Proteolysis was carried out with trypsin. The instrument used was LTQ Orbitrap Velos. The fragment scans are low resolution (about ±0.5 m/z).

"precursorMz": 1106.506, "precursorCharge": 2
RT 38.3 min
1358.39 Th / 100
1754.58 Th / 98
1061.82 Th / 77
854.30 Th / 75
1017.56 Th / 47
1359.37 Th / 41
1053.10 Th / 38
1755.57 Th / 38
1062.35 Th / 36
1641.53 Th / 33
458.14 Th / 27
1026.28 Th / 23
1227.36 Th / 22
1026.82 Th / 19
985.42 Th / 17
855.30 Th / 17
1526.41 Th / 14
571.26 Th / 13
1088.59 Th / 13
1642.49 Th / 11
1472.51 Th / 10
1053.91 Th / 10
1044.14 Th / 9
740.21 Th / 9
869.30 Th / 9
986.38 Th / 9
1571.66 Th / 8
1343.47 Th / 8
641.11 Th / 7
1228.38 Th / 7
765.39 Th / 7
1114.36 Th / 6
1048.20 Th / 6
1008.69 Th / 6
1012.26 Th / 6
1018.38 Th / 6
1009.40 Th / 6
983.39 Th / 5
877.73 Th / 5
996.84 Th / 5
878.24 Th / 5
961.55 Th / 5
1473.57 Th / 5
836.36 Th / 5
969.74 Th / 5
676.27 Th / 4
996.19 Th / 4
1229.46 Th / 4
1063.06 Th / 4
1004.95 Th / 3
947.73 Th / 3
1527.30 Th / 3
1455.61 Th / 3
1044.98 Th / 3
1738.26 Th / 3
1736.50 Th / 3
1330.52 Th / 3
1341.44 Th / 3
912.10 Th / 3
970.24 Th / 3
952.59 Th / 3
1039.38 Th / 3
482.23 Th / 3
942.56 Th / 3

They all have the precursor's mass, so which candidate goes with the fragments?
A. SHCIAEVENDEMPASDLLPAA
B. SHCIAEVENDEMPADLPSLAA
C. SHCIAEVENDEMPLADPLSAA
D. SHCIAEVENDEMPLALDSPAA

It's B: SHCIAEVENDEMPADLPSLAA.

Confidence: fairly confident
Peaks accounted for: y5 at 458.14; y6 at 571.26; y9 at 854.30; y10 at 985.42; y11 at 1114.36; y13 at 1343.47; y14 at 1472.51; y15 at 1571.66; b6 at 641.11; b7 at 740.21; b8 at 869.30; b9 at 983.39; b11 at 1227.36; b12 at 1358.39; b14 at 1526.41; b15 at 1641.53; b16 at 1754.58; b19²⁺ at 1026.28; b20²⁺ at 1061.82; y9-H2O at 836.36; b12-NH3 at 1341.44; a12 at 1330.52; y9 isotope at 855.30; y10 isotope at 986.38; b11 isotope at 1228.38; b12 isotope at 1359.37; y14 isotope at 1473.57; b14 isotope at 1527.30; b15 isotope at 1642.49; b16 isotope at 1755.57